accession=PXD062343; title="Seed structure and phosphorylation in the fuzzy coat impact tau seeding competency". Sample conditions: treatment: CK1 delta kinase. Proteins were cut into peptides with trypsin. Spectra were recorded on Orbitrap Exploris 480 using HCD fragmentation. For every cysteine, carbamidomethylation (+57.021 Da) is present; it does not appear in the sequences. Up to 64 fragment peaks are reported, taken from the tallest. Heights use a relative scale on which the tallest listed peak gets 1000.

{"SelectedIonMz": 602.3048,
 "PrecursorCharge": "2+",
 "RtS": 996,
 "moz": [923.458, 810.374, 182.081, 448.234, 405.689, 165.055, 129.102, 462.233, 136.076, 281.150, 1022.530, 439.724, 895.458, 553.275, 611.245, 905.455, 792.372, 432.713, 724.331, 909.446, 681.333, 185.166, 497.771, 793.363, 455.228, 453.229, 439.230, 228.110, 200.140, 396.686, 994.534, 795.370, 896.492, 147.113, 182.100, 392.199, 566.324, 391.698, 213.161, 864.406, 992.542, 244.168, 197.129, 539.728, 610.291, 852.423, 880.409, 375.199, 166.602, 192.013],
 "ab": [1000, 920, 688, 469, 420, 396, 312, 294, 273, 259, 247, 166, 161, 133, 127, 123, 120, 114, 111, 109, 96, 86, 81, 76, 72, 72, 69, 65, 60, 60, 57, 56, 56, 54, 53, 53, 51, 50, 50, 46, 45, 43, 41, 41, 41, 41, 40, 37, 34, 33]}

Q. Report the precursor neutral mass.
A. 1202.595 Da = 2 × (m/z − 1.00728).

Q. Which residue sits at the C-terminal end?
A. The residue is tyrosine (Y).

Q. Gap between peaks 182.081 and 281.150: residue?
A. The match is valine (V): gap 99.069, residue mass 99.068.

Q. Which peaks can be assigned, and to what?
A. y1 +Y = 182.081; y2 +V = 281.150; b2 +AK = 200.140; b5 +TDH = 553.275; b6 +G = 610.291; b7 +A = 681.333; b8 +E = 810.374; b8++ = 405.689; b9 +I = 923.458; b9++ = 462.233; b10 +V = 1022.530; b8-H2O++ = 396.686; b9-H2O = 905.455; b9-H2O++ = 453.229; a9 = 895.458; a10 = 994.534; internal IV-CO = 185.166; internal IV = 213.161; imm Y = 136.076

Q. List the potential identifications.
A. AKTDHGAEIVY
Confidence in the match: confident, 98%
Other contenders: none

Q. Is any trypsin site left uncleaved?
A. The number of missed sites is 1: after K2.

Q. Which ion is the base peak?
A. The m/z 923.458 peak is b9, meaning the first 9 residues (AKTDHGAEI), charge 1+.